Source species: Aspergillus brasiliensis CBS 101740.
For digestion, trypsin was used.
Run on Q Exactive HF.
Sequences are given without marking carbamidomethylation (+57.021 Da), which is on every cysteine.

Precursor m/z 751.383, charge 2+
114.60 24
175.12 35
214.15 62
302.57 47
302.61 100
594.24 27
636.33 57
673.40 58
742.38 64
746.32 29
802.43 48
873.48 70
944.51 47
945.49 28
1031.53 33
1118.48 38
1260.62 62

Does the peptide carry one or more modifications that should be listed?
Negative.

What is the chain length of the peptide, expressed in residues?
15 amino acid residues.

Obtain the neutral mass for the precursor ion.
1500.751 Da, where the mass equals 2 times (m/z − 1.00728).

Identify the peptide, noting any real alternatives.
QIDNSAAEGSGALIR - 99%

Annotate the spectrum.
175.12  y1
673.40  y7
802.43  y8
873.48  y9
944.51  y10
1031.53  y11
1260.62  y13
214.15  a2
742.38  parent-H2O++

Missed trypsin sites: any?
No.

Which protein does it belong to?
Uncharacterized protein (ASPBRDRAFT_42216, A0A1L9ULG0), residues 347 to 361.

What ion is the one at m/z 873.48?
The ion y9 accounts for m/z 873.48: the last 9 residues (AEGSGALIR), charge 1+.